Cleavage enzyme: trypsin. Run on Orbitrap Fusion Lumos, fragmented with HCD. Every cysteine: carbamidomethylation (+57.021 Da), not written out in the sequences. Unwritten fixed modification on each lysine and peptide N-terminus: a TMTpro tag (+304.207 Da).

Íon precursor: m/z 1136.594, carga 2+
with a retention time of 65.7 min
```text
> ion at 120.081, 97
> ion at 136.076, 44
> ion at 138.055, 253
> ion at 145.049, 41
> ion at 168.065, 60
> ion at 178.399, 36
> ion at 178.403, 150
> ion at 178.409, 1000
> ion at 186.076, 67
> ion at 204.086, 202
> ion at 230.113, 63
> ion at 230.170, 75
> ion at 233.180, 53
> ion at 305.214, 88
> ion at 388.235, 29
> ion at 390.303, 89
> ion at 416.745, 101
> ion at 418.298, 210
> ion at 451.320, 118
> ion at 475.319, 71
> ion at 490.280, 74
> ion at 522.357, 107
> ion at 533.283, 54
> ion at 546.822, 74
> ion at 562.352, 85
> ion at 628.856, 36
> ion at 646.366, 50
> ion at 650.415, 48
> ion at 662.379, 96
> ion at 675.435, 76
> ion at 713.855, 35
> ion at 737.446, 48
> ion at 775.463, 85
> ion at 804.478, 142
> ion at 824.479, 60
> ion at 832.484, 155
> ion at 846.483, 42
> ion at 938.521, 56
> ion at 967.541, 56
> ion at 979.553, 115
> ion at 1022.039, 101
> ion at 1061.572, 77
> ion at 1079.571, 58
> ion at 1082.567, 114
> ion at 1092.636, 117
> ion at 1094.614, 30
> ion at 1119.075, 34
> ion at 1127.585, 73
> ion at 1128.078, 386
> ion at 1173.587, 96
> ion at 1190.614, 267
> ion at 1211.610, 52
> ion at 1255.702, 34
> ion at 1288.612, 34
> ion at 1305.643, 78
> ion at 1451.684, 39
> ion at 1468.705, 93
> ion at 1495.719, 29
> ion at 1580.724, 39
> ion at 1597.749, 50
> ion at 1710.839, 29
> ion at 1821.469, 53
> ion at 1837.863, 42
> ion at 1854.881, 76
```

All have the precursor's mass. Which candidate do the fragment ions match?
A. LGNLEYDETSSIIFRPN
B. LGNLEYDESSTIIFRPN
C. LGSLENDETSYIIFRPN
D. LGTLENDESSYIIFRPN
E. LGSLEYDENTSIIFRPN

Option E. The counts of b and y ions that match are 8 for A, 7 for B, 13 for C, 7 for D and 20 for E.

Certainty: 0.99
Ion assignments:
parent-NH3^2 1128.08
y10 1190.61
b1 418.30
b5 804.48
b7 1082.57
b15^2 1022.04
Imm-F 120.08
y10-NH3 1173.59
y12 1468.71
a1 390.30
whole tag 305.21
b3 562.35
y11 1305.64
y9 1061.57
y16 1854.88
b4 675.44
parent-H2O^2 1127.59
b2 475.32
y2 230.11
b6 967.54
y4 533.28
b8 1211.61
y5 646.37
y13 1597.75
Imm-Y 136.08
y7 846.48
y16-NH3 1837.86
y13-NH3 1580.72
y12-NH3 1451.68
y11-NH3 1288.61
y14 1710.84
b11-H2O 1495.72